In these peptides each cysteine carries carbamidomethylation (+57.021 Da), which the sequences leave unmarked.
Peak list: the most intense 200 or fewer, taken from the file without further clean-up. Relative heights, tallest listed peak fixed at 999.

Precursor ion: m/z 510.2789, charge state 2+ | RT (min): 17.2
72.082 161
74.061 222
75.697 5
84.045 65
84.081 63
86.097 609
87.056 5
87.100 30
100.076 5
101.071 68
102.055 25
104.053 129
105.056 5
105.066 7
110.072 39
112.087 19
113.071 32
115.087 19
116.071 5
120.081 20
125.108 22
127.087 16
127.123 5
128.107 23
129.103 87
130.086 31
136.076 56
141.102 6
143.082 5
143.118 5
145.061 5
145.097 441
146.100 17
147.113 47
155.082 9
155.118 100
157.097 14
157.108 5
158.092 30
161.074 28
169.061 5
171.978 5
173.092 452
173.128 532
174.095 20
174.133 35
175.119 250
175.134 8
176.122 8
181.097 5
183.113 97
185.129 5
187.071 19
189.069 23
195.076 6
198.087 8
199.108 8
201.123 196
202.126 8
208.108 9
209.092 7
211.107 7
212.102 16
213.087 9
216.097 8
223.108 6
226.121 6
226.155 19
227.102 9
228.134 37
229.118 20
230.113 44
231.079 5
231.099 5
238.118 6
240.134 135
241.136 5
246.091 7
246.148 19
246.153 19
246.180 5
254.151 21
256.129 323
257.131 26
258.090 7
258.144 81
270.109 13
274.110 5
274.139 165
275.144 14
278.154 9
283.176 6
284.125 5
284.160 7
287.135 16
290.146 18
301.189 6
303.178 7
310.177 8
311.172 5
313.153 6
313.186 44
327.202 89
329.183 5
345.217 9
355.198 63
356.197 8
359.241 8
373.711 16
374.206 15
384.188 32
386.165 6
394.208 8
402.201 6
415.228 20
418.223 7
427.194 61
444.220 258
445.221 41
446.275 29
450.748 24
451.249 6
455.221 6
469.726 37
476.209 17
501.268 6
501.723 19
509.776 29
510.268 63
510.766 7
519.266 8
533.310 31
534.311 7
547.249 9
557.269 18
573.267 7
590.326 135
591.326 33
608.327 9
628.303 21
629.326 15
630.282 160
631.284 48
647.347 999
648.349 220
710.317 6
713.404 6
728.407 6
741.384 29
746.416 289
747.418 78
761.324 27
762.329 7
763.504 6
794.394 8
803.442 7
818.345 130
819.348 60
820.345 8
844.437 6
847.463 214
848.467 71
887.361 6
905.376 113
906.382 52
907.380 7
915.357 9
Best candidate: TATVGGSSLAR
Confidence: almost certain, 99%
Formula: C41H74N14O16
Calculated monoisotopic mass: 1018.5407 Da
Mass error: +2.5 ppm
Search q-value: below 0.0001
From protein: Pseudouridine synthase (rluB, Q1D5Q2)
Protein positions: 295-305
Observed mass: 1018.543 Da
Order not fixed by the main ion series: T1-A2
Fragment ions:
ion	m/z
imm(V)	72.082
a1	74.061
imm(L/I)	86.097
imm(L/I) M+1	87.100
imm(R-NH3)	112.087
VG-CO internal	129.103
GS internal	145.061
a2	145.097
a2 M+1	146.100
b2-H2O	155.082
VG internal	157.097
y1-H2O	157.108
y1-NH3	158.092
b2	173.092
b2 M+1	174.095
y1	175.119
y1 M+1	176.122
LA internal	185.129
a3	246.148
y2	246.153
b3-H2O	256.129
b3-H2O M+1	257.131
b3	274.139
b3 M+1	275.144
ATVG internal	329.183
b4-H2O	355.198
b4-H2O M+1	356.197
y3	359.241
y8++	373.711
y9-H2O++	415.228
y4	446.275
y10-H2O++	450.748
y10-H2O++ M+1	451.249
precursor-H2O++	501.268
y5	533.310
y5 M+1	534.311
y6	590.326
y6 M+1	591.326
y7	647.347
y7 M+1	648.349
y8-H2O	728.407
y8	746.416
y8 M+1	747.418
y9	847.463
y9 M+1	848.467
Probably mixed in: LSGMGEPGDR (2+, m/z 509.74): b2 201.123, b3 258.144, y2 290.146, y4 444.220, y5 573.267, y6 630.282, y7 761.324, y8 818.345, y9 905.376

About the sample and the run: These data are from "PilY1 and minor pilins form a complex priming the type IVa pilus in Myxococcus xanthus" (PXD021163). This one is from Myxococcus xanthus DK 1622. Recorded for this sample: strain: DK1622 derivative. Proteolysis was carried out with trypsin. Instrument: Q Exactive.